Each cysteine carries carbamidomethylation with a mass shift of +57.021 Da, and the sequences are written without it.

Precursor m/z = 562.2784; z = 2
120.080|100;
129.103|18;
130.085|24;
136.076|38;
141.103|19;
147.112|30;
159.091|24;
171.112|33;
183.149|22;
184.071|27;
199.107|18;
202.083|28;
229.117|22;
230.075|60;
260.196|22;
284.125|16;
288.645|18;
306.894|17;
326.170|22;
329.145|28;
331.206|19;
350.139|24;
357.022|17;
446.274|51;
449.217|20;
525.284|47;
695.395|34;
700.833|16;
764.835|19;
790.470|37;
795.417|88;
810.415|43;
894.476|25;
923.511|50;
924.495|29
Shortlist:
1) NDVYWWLK - 0.90
Monoisotopic mass: 1122.5498 Da
Intensity explained: 41%
Bonds covered: 5 of 7
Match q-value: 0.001
Source protein: TPR-like protein (CELE_Y41D4B.4, Q8WSN7)
Protein positions: 240-247
Order not shown by the fragments: N1-D2, Y4-W5
Peaks accounted for:
120.080|100 n/a;
129.103|18 y1-H2O;
130.085|24 y1-NH3;
136.076|38 Y immonium;
141.103|19 n/a;
147.112|30 y1;
159.091|24 W immonium;
171.112|33 n/a;
183.149|22 n/a;
184.071|27 n/a;
199.107|18 n/a;
202.083|28 a2;
229.117|22 n/a;
230.075|60 b2;
260.196|22 y2;
284.125|16 n/a;
288.645|18 n/a;
306.894|17 n/a;
326.170|22 n/a;
329.145|28 b3;
331.206|19 n/a;
350.139|24 n/a;
357.022|17 n/a;
446.274|51 y3;
449.217|20 int(VYW);
525.284|47 n/a;
695.395|34 n/a;
700.833|16 n/a;
764.835|19 n/a;
790.470|37 n/a;
795.417|88 y5;
810.415|43 n/a;
894.476|25 y6;
923.511|50 n/a;
924.495|29 n/a

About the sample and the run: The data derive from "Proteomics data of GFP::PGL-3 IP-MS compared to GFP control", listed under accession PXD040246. Taxonomy: Caenorhabditis elegans. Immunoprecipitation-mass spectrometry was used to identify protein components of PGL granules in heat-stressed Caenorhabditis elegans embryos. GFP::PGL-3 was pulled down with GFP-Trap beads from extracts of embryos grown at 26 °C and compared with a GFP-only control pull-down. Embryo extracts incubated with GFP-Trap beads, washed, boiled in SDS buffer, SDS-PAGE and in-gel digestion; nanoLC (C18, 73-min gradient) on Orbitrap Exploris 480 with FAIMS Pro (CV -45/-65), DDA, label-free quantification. Sample details: material: embryos; treatment: heat stress (26 °C); extract: GFP-Trap immunoprecipitation. The digesting enzyme was trypsin. Acquired on Orbitrap Exploris 480 with HCD.